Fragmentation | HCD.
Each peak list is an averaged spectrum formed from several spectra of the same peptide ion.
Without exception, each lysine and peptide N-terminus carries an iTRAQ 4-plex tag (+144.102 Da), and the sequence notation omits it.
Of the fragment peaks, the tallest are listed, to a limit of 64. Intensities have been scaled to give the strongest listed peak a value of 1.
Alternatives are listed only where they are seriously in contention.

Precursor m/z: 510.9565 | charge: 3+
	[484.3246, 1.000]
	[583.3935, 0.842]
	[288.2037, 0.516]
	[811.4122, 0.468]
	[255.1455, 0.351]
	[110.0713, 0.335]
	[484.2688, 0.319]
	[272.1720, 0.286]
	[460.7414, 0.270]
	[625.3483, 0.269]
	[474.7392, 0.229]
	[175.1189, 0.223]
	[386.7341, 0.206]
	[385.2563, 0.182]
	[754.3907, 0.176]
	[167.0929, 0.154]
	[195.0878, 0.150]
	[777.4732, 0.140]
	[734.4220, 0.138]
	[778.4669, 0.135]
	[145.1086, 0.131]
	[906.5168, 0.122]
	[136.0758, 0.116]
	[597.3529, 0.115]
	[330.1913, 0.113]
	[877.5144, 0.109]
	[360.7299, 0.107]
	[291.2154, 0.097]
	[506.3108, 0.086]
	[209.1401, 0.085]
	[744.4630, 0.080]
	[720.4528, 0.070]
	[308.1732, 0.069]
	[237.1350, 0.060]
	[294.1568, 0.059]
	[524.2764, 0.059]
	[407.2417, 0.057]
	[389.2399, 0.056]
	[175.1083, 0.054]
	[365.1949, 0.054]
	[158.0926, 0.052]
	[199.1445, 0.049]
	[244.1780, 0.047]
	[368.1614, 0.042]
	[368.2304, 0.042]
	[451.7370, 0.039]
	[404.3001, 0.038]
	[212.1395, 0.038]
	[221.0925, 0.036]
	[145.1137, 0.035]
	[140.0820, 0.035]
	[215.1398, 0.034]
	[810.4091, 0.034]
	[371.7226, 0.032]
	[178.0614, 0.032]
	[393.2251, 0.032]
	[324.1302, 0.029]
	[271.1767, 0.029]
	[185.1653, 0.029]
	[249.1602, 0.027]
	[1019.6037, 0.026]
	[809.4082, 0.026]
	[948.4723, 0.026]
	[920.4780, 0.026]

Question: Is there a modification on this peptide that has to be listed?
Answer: No modifications to list.

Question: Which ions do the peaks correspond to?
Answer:
  175.12 y1 +R
  272.17 y2 +P
  385.26 y3 +I
  484.32 y4 +V
  583.39 y5 +V
  720.45 y6 +H
  360.73 y6^2+
  777.47 y7 +G
  389.24 y7^2+
  906.52 y8 +E
  1019.60 y9 +I
  308.17 b1 +Y
  365.19 b2 +G
  625.35 b4 +FI
  754.39 b5 +E
  811.41 b6 +G
  948.47 b7 +H
  474.74 b7^2+
  524.28 b8^2+ +V
  158.09 y1-NH3
  255.15 y2-NH3
  368.23 y3-NH3
  484.27 a3
  597.35 a4
  920.48 a7
  167.09 GH-CO internal
  195.09 GH internal
  199.14 VV internal
  209.14 HV-CO internal
  237.14 HV internal
  294.16 GHV internal
  324.13 EGH internal
  393.23 GHVV internal
  110.07 imm H
  136.08 imm Y
  145.11 intact tag
  778.47 y7 iso1

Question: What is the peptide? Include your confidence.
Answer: YGFIEGHVVIPR (99%)

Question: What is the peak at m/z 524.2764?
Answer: The ion b8^2+ gives the peak at m/z 524.2764; it corresponds to the first 8 residues (YGFIEGHV), charge 2+.